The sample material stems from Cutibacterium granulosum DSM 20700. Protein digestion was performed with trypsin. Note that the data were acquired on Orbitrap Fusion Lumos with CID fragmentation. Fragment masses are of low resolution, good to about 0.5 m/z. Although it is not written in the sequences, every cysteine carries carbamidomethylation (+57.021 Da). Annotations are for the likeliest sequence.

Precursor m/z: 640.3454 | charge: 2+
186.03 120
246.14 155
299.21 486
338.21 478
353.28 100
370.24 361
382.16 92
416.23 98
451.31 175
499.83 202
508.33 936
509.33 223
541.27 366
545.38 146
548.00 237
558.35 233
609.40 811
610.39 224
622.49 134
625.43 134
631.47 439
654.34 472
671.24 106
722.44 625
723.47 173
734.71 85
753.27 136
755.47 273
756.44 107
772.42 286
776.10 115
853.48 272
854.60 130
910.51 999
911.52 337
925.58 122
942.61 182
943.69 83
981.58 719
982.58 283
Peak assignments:
y2 +YR	338.21
y3 +I	451.31
y4 +G	508.33
y5 +T	609.40
y6 +L	722.44
y7 +M	853.48
y8 +G	910.51
y9 +A	981.58
y10++ +L	548.00
b2 +AN	186.03
b3 +L	299.21
b4 +A	370.24
b6 +GM	558.35
b8 +LT	772.42
b10 +GI	942.61
b4-NH3	353.28
b6-NH3	541.27
b7-NH3	654.34
b8-NH3	755.47
b10-NH3	925.58
p-H2O++	631.47
y4 isotope	509.33
y5 isotope	610.39
y6 isotope	723.47
b8-NH3 isotope	756.44
y7 isotope	854.60
y8 isotope	911.52
b10 isotope	943.69
y9 isotope	982.58
Candidates: {"ANLAGMLTGIYR": "99%"}
PTMs: none
Share of listed intensity explained: 88%
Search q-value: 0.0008
Neutral mass: 1278.676 Da
Specificity: one end was not made by the enzyme